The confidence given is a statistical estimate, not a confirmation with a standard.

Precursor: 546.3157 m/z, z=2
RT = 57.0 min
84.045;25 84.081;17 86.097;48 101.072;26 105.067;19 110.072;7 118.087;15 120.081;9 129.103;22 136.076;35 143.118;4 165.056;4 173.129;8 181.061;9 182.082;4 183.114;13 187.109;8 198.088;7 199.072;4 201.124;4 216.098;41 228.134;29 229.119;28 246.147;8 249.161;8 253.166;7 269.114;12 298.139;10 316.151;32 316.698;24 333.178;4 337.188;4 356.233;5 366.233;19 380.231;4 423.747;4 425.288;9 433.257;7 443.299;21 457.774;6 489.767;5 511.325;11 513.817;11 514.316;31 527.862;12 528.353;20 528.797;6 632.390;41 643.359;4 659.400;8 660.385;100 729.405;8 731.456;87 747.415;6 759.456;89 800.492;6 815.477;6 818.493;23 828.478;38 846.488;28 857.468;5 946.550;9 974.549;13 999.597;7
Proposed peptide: YIRGGIVSQV
Conf.: very high
Error: +3.1 ppm
Backbone bonds with an ion: 6 of 9
Organism: Homo sapiens
Precursor neutral mass: 1090.617 Da
Annotation:
- 84.045: Imm-Q-NH3
- 86.097: Imm-L/I
- 101.072: Imm-Q
- 118.087: y1
- 136.076: Imm-Y
- 187.109: int(VS)
- 198.088: int(SQ-H2O)
- 216.098: int(SQ)
- 228.134: y2-H2O
- 229.119: y2-NH3
- 246.147: y2
- 249.161: a2
- 316.151: y3-NH3
- 333.178: y3
- 380.231: b7(2+)
- 423.747: b8(2+)
- 433.257: b3
- 632.390: a6
- 643.359: b6-NH3
- 660.385: b6
- 731.456: a7
- 759.456: b7
- 815.477: y8
- 818.493: a8
- 828.478: b8-H2O
- 846.488: b8
- 946.550: a9
- 974.549: b9

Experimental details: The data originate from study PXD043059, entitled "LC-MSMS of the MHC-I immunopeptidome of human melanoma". The sample is from Homo sapiens. Experimental condition: extract: MHC class I immunoprecipitated peptides. There was no protease digestion in this experiment. Run on orbitrap.